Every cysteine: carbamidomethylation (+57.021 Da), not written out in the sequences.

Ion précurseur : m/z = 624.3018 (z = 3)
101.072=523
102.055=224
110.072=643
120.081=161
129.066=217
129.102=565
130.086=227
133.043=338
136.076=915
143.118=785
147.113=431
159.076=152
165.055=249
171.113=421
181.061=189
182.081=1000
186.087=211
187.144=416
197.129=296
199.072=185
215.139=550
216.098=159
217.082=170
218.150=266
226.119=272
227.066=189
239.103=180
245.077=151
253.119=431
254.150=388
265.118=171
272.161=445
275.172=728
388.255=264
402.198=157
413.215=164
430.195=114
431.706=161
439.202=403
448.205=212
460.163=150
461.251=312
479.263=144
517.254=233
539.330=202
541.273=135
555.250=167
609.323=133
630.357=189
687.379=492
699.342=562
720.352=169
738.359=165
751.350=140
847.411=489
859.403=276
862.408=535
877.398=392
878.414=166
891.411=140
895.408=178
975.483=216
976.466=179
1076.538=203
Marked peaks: 275.172: y3 | 110.072: immonium H | 129.102: y1-H2O | 215.139: a2 | 101.072: immonium Q | 687.379: y7 | 847.411: y8 | 147.113: y1 | 133.043: immonium C(cam) | 461.251: b4-H2O | 218.150: y2 | 388.255: y4 | 130.086: y1-NH3 | 102.055: a1 | 630.357: y6 | 720.352: b6-H2O | 878.414: b8-H2O | 738.359: b6 | 413.215: internal GNQI | 460.163: internal QCGN | 479.263: b4
Peptide: EIVHMQTGQCGNQIGAK 99%
Mods: only the fixed ones | Monoisotopic mass: 1869.8826 Da | Mass error: +0.5 ppm | Share of listed intensity explained: 37% | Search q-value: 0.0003

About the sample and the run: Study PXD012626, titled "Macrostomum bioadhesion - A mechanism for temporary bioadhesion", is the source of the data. The biological material was derived from Macrostomum lignano. Cleavage enzyme: trypsin. MS instrument: Q Exactive | fragmentation: HCD.